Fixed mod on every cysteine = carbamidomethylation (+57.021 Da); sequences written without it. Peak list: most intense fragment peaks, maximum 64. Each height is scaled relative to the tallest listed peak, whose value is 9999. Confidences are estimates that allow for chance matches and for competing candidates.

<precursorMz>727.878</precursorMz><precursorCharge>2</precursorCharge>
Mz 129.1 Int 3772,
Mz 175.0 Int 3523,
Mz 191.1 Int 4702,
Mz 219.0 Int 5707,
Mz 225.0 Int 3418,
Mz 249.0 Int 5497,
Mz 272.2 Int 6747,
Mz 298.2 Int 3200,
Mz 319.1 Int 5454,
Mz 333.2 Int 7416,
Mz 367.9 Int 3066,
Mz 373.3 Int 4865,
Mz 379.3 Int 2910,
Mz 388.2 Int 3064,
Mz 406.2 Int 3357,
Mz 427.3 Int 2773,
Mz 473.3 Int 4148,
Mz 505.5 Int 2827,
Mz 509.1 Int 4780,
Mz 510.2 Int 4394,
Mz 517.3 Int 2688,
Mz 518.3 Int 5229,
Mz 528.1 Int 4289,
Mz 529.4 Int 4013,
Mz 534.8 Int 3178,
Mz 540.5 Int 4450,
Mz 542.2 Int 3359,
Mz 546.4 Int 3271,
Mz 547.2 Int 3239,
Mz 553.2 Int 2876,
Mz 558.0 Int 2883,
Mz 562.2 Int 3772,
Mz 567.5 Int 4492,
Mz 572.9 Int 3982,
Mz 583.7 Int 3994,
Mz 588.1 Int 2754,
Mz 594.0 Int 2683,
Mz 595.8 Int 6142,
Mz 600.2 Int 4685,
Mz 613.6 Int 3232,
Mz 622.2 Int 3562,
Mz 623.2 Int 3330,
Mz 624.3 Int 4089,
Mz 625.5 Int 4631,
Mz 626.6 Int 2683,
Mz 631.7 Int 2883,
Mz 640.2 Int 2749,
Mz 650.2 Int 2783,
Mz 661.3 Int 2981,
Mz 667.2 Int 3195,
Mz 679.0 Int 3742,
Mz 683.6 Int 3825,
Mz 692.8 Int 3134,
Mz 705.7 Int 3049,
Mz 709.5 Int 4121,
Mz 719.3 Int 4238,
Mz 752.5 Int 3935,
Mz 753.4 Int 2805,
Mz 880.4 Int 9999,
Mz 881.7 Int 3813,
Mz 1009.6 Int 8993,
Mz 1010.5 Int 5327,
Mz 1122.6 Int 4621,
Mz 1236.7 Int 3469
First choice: AFNLEKQNHTPR
Estimated confidence: very strong, 99%
Modifications: none; Chemical formula: C63H99N21O19; Explained intensity: 29%; From protein: Non-POU domain-containing octamer-binding protein (Nono, Q99K48); Protein positions: 6-17; Taxon: Mus musculus; Measured neutral mass: 1453.741 Da; Order taken from the database: A1-F2, N8-H9
Peak annotations:
175.0 → y1
191.1 → a2
219.0 → b2
272.2 → y2
333.2 → b3
373.3 → y3
505.5 → y8++
624.3 → y5
752.5 → y6
880.4 → y7
1009.6 → y8
1010.5 → y8 isotope
1122.6 → y9
1236.7 → y10

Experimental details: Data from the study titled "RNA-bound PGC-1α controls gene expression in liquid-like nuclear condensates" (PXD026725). Species of origin: Mus musculus. The peptides come from proteins digested with trypsin. Fragment tolerance: 0.5 m/z.